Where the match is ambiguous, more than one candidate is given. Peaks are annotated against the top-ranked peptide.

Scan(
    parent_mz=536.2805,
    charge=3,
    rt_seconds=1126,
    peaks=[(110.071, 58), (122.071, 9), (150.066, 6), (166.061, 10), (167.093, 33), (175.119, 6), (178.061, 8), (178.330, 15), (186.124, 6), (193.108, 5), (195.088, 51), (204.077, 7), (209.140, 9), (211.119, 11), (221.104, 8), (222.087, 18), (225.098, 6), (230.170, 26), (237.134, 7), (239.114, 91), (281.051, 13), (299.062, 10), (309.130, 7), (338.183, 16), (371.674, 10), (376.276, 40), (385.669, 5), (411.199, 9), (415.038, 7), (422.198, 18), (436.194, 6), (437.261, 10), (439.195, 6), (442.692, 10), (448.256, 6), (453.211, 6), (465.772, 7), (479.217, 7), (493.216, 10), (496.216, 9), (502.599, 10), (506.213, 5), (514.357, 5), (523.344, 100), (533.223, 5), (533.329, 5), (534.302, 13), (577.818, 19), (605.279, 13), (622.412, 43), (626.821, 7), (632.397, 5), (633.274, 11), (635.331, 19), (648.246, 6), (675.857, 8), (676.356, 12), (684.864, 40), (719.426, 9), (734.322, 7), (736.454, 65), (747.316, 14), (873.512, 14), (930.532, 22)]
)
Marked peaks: 376.276 y1 +K[TMT6plex] | 523.344 y2 +F | 622.412 y3 +V | 736.454 y4 +N | 873.512 y5 +H | 437.261 y5^2 | 930.532 y6 +G | 465.772 y6^2 | 534.302 y7^2 +H | 577.818 y8^2 +S | 635.331 y9^2 +D | 684.864 y10^2 +V | 502.599 y11^3 +H | 239.114 b2 +TH | 338.183 b3 +V | 453.211 b4 +D | 734.322 b7 +SHG | 436.194 b8^2 +H | 493.216 b9^2 +N | 719.426 y4-NH3 | 626.821 y9-NH3^2 | 675.857 y10-H2O^2 | 676.356 y10-NH3^2 | 221.104 b2-H2O | 211.119 a2 | 167.093 internal HG-CO | 195.088 internal HG | 209.140 internal HV-CO | 225.098 internal SH | 237.134 internal HV | 309.130 internal GHN | 439.195 internal HVDS | 110.071 immonium H | 230.170 whole tag
Candidate peptides:
1) THVDSHGHNVFK[TMT6plex] - 99%
Mods: a TMT 6/10/11-plex tag on K12; Precursor error: -1.1 ppm; Source protein: DNA replication licensing factor MCM2 (MCM2, P49736); Species: Homo sapiens; Observed mass: 1605.820 Da; Order not fixed by the main ion series: none

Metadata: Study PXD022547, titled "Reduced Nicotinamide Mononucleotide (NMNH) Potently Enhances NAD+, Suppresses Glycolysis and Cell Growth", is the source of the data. The sample material stems from Homo sapiens. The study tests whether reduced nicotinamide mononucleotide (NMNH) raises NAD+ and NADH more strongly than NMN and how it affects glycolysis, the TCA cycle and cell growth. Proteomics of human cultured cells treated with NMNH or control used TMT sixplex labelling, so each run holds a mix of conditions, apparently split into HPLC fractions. Experimental condition: material: cultured cells. Digestion of the proteins employed trypsin. Spectra from Orbitrap Fusion Lumos, fragmentation method HCD.